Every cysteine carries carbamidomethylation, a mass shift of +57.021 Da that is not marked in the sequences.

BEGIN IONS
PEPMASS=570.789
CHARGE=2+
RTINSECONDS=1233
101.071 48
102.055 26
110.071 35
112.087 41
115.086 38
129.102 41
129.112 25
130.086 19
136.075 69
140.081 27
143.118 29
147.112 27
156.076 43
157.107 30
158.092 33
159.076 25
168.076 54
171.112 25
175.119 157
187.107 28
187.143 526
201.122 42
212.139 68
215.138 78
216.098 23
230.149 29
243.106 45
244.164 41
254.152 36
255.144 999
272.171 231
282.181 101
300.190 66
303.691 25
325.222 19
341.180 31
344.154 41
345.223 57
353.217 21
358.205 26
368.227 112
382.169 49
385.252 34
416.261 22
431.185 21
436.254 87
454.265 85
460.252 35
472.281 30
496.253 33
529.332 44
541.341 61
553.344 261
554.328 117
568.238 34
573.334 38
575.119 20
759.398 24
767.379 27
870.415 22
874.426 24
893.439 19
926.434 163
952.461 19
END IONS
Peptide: TISSQQWYK - 80%; else anything else - 20%
Peak assignments: 101.071 [imm(Q)], 129.102 [y1-H2O], 130.086 [y1-NH3], 136.075 [imm(Y)], 147.112 [y1], 187.143 [a2], 215.138 [b2], 496.253 [y3], 926.434 [y7]

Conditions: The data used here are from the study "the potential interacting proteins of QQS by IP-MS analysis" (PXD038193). Source species: Arabidopsis thaliana. Recorded for this sample: material: anthers; time: flower stage 12-15; genotype: wild type; extract: anti-FLAG immunoprecipitation. Enzymatic digestion was performed using trypsin. MS/MS on LTQ, fragmentation by HCD.